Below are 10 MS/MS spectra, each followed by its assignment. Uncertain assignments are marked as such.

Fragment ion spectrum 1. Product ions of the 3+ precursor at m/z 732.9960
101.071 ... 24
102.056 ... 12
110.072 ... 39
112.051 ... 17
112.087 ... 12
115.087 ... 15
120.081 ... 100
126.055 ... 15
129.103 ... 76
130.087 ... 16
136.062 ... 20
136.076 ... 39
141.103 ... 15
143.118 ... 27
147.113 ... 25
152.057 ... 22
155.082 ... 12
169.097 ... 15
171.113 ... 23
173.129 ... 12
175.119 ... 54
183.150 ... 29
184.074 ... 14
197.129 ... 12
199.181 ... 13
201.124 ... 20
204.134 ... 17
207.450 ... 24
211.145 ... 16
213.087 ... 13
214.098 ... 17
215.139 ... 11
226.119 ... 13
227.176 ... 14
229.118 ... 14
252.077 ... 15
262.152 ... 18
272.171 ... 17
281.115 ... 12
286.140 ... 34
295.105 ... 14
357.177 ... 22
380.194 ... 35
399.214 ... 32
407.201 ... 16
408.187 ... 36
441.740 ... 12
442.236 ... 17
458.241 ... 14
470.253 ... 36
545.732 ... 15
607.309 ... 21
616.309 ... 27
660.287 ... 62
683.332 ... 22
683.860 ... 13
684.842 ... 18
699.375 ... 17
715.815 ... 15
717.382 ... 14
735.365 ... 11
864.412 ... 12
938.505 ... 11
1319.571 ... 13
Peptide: QNS(+79.97)LLLEPDQDEQHAHSR
Reliability: 90%
Could also be: nothing close
Annotated peaks: 101.07 (a1); 102.06 (immonium E); 110.07 (immonium H); 112.09 (immonium R-NH3); 175.12 (y1); 262.15 (y2); 399.21 (y3); 470.25 (y4); 545.73 (y9-NH3++); 607.31 (y5); 660.29 (y11++); 715.82 (y12-H2O++); 735.37 (y6); 864.41 (y7); 1319.57 (y11)

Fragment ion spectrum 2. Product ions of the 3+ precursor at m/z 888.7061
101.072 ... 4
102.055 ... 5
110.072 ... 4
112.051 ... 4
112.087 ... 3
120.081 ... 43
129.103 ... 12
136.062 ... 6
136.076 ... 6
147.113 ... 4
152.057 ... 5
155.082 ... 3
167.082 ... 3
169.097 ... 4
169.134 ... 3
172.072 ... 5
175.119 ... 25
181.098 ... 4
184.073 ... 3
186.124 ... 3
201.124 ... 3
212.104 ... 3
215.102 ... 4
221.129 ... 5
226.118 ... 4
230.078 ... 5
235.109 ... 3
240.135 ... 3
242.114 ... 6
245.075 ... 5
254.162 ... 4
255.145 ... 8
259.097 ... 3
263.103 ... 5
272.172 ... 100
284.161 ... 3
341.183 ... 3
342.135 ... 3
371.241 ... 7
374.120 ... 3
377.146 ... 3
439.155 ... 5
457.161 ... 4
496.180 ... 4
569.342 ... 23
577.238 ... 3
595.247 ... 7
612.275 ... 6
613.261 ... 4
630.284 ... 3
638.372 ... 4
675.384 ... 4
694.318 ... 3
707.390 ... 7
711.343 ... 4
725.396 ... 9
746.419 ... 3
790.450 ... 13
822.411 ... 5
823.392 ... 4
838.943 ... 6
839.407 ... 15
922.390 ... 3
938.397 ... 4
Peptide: NGSGGTGVVDEETFDNFDSS(+79.97)PTVPR
Reliability: 80%
Could also be: NGSGGTGVVDEETFDNFDS(+79.97)SPTVPR [10%]
Annotated peaks (first sequence): 102.06 (immonium E); 112.09 (immonium R-NH3); 120.08 (immonium F); 172.07 (b2); 175.12 (y1); 186.12 (y3++); 201.12 (internal TV); 215.10 (internal VD); 230.08 (internal DN); 235.11 (internal FD-CO); 245.08 (internal DE); 254.16 (y2-H2O); 255.15 (y2-NH3); 263.10 (internal FD); 272.17 (y2); 371.24 (y3); 374.12 (internal DEE); 377.15 (internal FDN); 569.34 (y5); 612.28 (b8-H2O); 613.26 (b8-NH3); 630.28 (b8); 711.34 (b9-H2O); 725.40 (y7-H3PO4); 938.40 (y8)

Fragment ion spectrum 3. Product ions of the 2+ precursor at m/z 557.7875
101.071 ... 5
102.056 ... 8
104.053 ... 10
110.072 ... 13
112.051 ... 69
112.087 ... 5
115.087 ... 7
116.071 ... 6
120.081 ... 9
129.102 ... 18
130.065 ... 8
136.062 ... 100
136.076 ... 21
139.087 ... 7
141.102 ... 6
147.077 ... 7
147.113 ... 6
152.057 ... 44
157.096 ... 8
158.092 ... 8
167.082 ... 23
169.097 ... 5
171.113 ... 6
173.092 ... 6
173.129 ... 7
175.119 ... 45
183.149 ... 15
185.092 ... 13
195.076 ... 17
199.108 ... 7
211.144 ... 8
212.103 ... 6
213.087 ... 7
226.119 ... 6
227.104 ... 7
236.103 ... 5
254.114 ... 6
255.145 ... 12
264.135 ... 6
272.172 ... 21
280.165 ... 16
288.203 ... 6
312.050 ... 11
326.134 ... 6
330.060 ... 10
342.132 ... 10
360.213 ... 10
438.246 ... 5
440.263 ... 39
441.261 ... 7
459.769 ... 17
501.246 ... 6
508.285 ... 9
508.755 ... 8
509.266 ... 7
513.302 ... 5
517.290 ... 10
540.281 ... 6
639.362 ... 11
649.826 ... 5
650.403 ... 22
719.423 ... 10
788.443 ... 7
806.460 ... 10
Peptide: LPSS(+79.97)PLPAPR
Reliability: 95%
Could also be: nothing close
Annotated peaks: 112.09 (immonium R-NH3); 158.09 (y1-NH3); 175.12 (y1); 183.15 (a2); 211.14 (b2); 255.15 (y2-NH3); 272.17 (y2); 280.17 (b3-H2O); 360.21 (y7-H3PO4++); 440.26 (y4); 501.25 (y9++); 650.40 (y6); 719.42 (y7-H3PO4); 806.46 (y8-H3PO4)

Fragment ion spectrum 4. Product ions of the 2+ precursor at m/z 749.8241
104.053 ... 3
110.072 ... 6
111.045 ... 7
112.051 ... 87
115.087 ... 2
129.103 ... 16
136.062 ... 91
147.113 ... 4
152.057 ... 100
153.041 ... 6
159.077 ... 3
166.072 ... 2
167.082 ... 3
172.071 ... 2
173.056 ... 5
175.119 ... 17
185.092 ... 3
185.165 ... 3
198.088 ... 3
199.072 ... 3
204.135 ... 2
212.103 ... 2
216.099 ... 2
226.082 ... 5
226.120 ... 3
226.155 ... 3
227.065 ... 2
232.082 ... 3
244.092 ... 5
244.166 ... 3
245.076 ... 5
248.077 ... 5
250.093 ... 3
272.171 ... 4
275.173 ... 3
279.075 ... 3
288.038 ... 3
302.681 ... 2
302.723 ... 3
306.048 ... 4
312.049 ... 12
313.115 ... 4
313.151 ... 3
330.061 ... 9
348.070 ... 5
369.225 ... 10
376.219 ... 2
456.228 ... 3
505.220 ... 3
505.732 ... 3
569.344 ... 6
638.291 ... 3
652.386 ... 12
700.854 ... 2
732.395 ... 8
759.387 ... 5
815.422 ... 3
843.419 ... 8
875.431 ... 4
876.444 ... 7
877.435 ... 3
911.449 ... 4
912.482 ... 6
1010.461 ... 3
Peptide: DGASSAPT(+79.97)PTSATAGK
Reliability: 85%
Could also be: nothing close
Annotated peaks: 129.10 (y1-H2O); 147.11 (y1); 173.06 (b2); 204.14 (y2); 216.10 (a3); 226.08 (b3-H2O); 244.09 (b3); 275.17 (y3); 313.12 (b4-H2O); 376.22 (y4); 505.73 (y10++); 732.40 (y8); 815.42 (y9-H3PO4); 912.48 (y10-H3PO4); 1010.46 (y10)

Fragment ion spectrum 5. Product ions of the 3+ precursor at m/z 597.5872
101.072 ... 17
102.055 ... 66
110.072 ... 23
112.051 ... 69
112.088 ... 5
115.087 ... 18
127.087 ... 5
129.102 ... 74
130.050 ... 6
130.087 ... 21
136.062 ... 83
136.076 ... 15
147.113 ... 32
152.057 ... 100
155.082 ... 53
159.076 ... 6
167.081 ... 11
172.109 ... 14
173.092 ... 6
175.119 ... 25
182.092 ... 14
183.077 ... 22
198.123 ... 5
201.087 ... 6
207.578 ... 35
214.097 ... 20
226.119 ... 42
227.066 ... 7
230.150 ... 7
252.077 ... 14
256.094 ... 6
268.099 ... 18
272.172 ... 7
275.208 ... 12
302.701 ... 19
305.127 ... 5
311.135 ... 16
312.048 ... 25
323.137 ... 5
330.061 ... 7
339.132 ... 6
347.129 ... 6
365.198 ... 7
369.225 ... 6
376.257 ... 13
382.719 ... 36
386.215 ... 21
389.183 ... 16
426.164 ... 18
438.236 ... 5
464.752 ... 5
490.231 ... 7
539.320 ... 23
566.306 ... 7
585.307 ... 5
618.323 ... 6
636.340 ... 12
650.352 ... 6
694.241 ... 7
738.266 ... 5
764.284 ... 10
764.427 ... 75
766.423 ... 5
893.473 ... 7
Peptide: QAEDTS(+79.97)DAEPQYTKK
Reliability: 60%
Could also be: QAEDT(+79.97)SDAEPQYTKK [30%]
Annotated peaks (first sequence): 101.07 (a1); 102.06 (immonium E); 129.10 (y1-H2O); 130.09 (y1-NH3); 136.08 (immonium Y); 147.11 (y1); 172.11 (a2); 182.09 (b2-H2O); 183.08 (b2-NH3); 275.21 (y2); 311.14 (b3-H2O); 376.26 (y3); 382.72 (y6++); 389.18 (internal PQY); 426.16 (b4-H2O); 438.24 (y7-H2O++); 490.23 (internal PQYT); 539.32 (y4); 618.32 (internal PQYTK); 650.35 (y5-NH3); 764.43 (y6); 893.47 (y7)

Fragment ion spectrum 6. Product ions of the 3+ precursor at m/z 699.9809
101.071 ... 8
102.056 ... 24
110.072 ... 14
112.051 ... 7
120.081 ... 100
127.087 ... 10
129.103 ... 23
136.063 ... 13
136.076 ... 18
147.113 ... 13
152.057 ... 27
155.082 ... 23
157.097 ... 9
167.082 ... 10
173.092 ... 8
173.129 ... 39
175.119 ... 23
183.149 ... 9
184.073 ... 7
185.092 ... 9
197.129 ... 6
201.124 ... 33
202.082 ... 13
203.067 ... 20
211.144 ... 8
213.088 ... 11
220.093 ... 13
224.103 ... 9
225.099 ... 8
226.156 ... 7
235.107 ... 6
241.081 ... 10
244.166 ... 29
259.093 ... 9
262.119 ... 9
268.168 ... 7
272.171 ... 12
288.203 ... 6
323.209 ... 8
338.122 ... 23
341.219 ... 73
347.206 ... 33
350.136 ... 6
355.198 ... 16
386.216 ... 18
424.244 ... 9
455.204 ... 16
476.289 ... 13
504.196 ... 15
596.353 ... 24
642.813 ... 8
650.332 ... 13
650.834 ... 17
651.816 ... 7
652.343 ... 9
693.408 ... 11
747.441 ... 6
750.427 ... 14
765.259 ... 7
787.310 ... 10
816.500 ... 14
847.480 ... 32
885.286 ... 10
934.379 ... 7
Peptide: HST(+79.97)FPDVEEEPGPPLPNR
Reliability: 90%
Could also be: HS(+79.97)TFPDVEEEPGPPLPNR [10%]
Annotated peaks (first sequence): 102.06 (immonium E); 110.07 (immonium H); 120.08 (immonium F); 175.12 (y1); 225.10 (b2); 347.21 (y6++); 386.22 (y3); 424.24 (y8++); 455.20 (b4-H3PO4); 596.35 (y5); 693.41 (y6); 750.43 (y7); 765.26 (b6); 847.48 (y8)

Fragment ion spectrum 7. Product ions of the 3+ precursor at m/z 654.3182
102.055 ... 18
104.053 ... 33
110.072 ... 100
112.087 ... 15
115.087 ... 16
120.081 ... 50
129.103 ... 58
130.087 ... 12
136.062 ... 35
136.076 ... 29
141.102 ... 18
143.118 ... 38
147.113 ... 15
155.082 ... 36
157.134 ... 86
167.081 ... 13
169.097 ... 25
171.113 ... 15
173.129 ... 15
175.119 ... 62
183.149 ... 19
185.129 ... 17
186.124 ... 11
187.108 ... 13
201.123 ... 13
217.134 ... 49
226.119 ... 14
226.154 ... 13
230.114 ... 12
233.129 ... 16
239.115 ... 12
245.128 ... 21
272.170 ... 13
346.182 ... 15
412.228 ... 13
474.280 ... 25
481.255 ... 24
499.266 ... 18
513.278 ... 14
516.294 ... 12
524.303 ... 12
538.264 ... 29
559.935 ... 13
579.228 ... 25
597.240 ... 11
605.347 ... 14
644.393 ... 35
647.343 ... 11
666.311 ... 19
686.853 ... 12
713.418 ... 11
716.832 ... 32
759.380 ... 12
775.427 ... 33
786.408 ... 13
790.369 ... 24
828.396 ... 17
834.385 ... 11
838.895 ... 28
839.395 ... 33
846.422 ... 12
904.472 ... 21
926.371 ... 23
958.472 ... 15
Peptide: RSS(+79.97)VSPYSLEMGLGNRK
Reliability: 45%
Could also be: RS(+79.97)SVSPYSLEMGLGNRK [40%]; RSSVS(+79.97)PYSLEMGLGNRK [15%]
Annotated peaks (first sequence): 102.06 (immonium E); 104.05 (immonium M); 112.09 (immonium R-NH3); 129.10 (y1-H2O); 130.09 (y1-NH3); 136.08 (immonium Y); 147.11 (y1); 412.23 (b4-H3PO4); 474.28 (y4); 499.27 (b5-H3PO4); 579.23 (b5-H2O); 597.24 (b5); 644.39 (y6); 759.38 (b7-H3PO4); 775.43 (y7); 846.42 (b8-H3PO4); 904.47 (y8); 926.37 (b8-H2O)

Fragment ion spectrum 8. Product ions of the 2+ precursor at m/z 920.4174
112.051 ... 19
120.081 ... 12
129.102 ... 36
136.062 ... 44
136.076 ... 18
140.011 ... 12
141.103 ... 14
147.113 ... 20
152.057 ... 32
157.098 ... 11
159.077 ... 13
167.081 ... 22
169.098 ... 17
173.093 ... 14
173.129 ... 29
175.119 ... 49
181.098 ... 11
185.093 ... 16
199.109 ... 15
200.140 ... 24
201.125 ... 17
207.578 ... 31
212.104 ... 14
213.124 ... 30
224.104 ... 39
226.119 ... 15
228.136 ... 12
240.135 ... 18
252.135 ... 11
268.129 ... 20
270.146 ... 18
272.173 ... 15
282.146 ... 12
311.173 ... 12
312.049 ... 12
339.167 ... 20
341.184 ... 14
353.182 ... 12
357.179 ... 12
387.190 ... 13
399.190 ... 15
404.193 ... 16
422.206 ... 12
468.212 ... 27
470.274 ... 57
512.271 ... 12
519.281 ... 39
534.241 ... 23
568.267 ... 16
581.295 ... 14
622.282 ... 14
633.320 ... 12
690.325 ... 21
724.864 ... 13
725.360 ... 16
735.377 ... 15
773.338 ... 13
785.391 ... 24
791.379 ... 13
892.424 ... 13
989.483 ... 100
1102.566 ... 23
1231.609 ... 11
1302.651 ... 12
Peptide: ATS(+79.97)PTAELPTTGVEEEK
Reliability: 60%
Could also be: ATSPT(+79.97)AELPTTGVEEEK [35%]
Annotated peaks (first sequence): 129.10 (y1-H2O); 147.11 (y1); 173.09 (b2); 252.14 (internal PTA-H2O); 270.15 (internal PTA); 339.17 (b4-H3PO4); 357.18 (internal PTTG); 387.19 (y3-H2O); 399.19 (internal PTAE); 512.27 (internal PTAEL); 534.24 (y4); 633.32 (y5); 690.33 (y6); 785.39 (y15-H3PO4++); 791.38 (y7); 892.42 (y8); 989.48 (y9); 1102.57 (y10); 1231.61 (y11); 1302.65 (y12)

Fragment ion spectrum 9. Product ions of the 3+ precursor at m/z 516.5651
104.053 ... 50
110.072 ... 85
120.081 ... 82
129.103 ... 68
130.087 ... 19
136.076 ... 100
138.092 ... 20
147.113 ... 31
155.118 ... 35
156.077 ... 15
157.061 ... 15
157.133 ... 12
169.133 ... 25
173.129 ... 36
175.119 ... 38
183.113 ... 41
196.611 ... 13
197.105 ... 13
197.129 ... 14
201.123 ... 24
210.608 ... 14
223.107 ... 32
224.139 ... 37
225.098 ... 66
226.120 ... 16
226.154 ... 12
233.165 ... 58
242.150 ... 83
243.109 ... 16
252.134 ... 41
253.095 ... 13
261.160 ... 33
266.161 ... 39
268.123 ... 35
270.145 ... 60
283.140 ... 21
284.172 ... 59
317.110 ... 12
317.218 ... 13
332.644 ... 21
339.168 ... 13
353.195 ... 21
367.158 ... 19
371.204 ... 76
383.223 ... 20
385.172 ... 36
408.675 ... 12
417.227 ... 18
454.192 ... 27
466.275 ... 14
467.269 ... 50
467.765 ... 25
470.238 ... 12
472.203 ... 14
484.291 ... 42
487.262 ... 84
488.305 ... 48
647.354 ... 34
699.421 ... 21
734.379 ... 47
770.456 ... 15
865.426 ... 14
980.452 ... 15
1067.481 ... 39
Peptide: IS(+79.97)SISDMSYLSHK
Reliability: 50%
Could also be: ISS(+79.97)ISDMSYLSHK [50%]
Annotated peaks (first sequence): 104.05 (immonium M); 110.07 (immonium H); 129.10 (y1-H2O); 130.09 (y1-NH3); 136.08 (immonium Y); 147.11 (y1); 183.11 (b2-H3PO4); 253.10 (a2); 266.16 (y2-H2O); 270.15 (b3-H3PO4); 284.17 (y2); 353.20 (y3-H2O); 371.20 (y3); 466.28 (y4-H2O); 484.29 (y4); 647.35 (y5); 734.38 (y6); 865.43 (y7); 980.45 (y8); 1067.48 (y9)

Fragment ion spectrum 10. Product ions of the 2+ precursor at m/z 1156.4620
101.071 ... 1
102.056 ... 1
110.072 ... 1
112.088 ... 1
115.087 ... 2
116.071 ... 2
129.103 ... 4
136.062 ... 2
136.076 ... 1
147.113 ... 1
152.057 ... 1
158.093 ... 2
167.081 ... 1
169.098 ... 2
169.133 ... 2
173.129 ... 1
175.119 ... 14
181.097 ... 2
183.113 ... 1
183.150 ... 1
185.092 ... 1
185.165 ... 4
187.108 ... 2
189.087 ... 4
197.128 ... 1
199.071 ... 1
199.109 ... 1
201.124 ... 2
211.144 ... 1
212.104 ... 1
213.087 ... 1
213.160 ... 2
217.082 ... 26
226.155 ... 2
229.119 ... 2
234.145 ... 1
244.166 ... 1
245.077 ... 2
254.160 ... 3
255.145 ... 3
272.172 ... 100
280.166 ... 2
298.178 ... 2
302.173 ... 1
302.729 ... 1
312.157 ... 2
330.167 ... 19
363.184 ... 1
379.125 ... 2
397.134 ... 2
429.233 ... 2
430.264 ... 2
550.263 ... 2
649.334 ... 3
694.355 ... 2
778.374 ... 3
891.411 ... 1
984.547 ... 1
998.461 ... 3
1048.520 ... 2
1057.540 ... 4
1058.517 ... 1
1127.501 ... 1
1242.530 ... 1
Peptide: SELVESDT(+79.97)EDEGYEVYDPR
Reliability: 50%
Could also be: SELVES(+79.97)DTEDEGYEVYDPR [45%]
Annotated peaks (first sequence): 102.06 (immonium E); 112.09 (immonium R-NH3); 136.08 (immonium Y); 158.09 (y1-NH3); 175.12 (y1); 185.09 (internal DP-CO); 185.17 (internal LV-CO); 189.09 (a2); 199.07 (b2-H2O); 201.12 (internal VE-CO); 213.09 (internal DP); 213.16 (internal LV); 217.08 (b2); 229.12 (internal VE); 245.08 (internal ED); 254.16 (y2-H2O); 255.15 (y2-NH3); 272.17 (y2); 302.17 (a3); 312.16 (b3-H2O); 330.17 (b3); 429.23 (b4); 550.26 (y4); 649.33 (y5); 778.37 (y6); 998.46 (y8); 1127.50 (y9); 1242.53 (y10)

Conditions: The origin of the sample is Neurospora crassa. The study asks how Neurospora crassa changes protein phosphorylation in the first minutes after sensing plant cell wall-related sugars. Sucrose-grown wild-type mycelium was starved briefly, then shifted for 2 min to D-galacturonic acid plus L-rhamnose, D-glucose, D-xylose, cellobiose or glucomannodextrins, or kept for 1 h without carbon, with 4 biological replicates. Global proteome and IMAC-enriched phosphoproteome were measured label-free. Protease used: trypsin. Instrument = Q Exactive.